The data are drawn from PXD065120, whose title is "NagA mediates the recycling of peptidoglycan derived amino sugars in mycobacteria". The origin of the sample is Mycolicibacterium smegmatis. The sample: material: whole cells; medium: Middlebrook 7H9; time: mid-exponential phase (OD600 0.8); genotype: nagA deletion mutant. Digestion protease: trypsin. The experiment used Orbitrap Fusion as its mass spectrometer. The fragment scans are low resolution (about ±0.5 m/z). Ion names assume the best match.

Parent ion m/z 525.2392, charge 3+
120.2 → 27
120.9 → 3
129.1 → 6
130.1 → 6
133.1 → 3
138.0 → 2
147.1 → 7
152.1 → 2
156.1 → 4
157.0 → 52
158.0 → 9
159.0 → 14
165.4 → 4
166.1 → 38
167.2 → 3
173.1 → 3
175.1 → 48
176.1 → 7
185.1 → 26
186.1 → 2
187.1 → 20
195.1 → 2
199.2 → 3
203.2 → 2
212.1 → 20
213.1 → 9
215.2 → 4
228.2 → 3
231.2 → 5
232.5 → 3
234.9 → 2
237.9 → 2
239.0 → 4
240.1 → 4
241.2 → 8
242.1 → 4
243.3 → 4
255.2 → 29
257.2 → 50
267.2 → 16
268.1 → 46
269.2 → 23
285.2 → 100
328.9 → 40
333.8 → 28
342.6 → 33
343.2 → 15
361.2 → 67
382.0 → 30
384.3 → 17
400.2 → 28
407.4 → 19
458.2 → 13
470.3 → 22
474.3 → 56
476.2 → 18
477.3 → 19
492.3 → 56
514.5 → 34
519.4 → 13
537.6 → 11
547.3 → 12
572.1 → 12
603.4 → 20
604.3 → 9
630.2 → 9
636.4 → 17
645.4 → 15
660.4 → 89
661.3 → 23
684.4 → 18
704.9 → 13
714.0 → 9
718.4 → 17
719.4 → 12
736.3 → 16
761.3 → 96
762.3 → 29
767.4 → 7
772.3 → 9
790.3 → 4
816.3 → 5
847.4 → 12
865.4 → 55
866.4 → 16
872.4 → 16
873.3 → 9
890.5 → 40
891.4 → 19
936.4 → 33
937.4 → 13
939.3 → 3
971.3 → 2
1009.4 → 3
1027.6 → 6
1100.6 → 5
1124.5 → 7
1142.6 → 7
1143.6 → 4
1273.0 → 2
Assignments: y1 +R = 175.1 | y3 +GE = 361.2 | y4 +I = 474.3 | y5 +E = 603.4 | y6 +G = 660.4 | y7 +T = 761.3 | y8 +E = 890.5 | y9 +H = 1027.6 | y9++ = 514.5 | y10 +D = 1142.6 | y10++ = 572.1 | y11++ +F = 645.4 | y12++ +H = 714.0 | b2 +FH = 285.2 | b4 +FD = 547.3 | b5 +H = 684.4 | b5++ = 342.6 | b6++ +E = 407.4 | b8 +TG = 971.3 | b9 +E = 1100.6 | y8-H2O = 872.4 | y10-H2O = 1124.5 | y12-H2O++ = 704.9 | b2-H2O = 267.2 | b8-H2O++ = 477.3 | a2 = 257.2 | p-H2O+++ = 519.4 | F immonium = 120.2 | y5 isotope = 604.3 | y6 isotope = 661.3 | y7 isotope = 762.3 | y8-H2O isotope = 873.3 | y8 isotope = 891.4 | y10 isotope = 1143.6
Best hit: FHFDHETGEIGER 0.99
Formula: C69H96N20O23; Cleavages seen: 11 of 12; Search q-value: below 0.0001; From protein: Broad-specificity linear acyl-CoA dehydrogenase FadE5 (fadE5, Q3L887); Residues: 235-247; Species: Mycolicibacterium smegmatis